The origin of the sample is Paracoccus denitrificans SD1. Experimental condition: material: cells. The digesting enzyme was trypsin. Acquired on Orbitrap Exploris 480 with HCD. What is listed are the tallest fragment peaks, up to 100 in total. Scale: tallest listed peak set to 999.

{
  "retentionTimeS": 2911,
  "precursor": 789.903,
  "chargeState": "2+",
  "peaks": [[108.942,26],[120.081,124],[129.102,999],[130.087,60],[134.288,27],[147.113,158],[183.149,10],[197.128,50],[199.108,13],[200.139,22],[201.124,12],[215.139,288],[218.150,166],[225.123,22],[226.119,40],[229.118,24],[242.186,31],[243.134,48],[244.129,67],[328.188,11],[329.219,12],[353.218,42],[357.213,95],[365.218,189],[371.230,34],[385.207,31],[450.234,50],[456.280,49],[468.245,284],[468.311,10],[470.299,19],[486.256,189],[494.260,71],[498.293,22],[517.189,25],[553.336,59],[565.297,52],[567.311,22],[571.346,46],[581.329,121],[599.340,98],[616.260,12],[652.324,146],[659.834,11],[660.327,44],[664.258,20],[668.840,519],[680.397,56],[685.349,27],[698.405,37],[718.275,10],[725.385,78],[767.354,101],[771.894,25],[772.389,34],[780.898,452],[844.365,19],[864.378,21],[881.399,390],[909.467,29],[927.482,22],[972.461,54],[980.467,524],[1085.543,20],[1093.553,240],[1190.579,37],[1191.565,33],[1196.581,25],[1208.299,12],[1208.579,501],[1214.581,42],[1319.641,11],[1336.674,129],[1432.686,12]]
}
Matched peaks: {"y(1)": 147.113, "y(2)": 218.150, "y(3)": 365.218, "y(4)": 494.260, "y(5)": 565.297, "y(6)": 652.324, "y(7)": 767.354, "y(8)": 881.399, "y(9)": 980.467, "y(10)": 1093.553, "y(11)": 1208.579, "y(12)": 1336.674, "y(12)++": 668.840, "y(13)++": 725.385, "b(2)": 243.134, "b(3)": 371.230, "b(4)": 486.256, "b(5)": 599.340, "b(6)": 698.405, "b(8)": 927.482, "b(10)": 1085.543, "b(11)": 1214.581, "b(13)": 1432.686, "y(1)-H2O": 129.102, "y(1)-NH3": 130.087, "y(2)-H2O": 200.139, "y(2)-NH3": 201.124, "y(8)-NH3": 864.378, "y(12)-NH3": 1319.641, "y(12)-H2O++": 659.834, "y(12)-NH3++": 660.327, "b(2)-H2O": 225.123, "b(3)-H2O": 353.218, "b(4)-H2O": 468.245, "b(5)-H2O": 581.329, "b(6)-H2O": 680.397, "b(8)-H2O": 909.467, "b(11)-H2O": 1196.581, "a(2)": 215.139, "a(5)": 571.346, "p-H2O++": 780.898, "int DI": 229.118, "int IK": 242.186, "int KD": 244.129, "int DIV": 328.188, "int IKD": 357.213, "int KDIV": 456.280, "int IKDI": 470.299, "F immonium": 120.081}
Call: EIKDIVNDSAEFAK
Probability correct: 0.99
Modified residues: none
Molecular formula: C69H111N17O25
Intensity explained: 91%
Backbone bonds with an ion: 13 of 13
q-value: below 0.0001
Source protein: Pyruvate dehydrogenase E1 component subunit alpha (pdhA, A1B8W4)
Location: 302-315
Observed mass: 1577.791 Da
Residues whose order the peaks leave open: none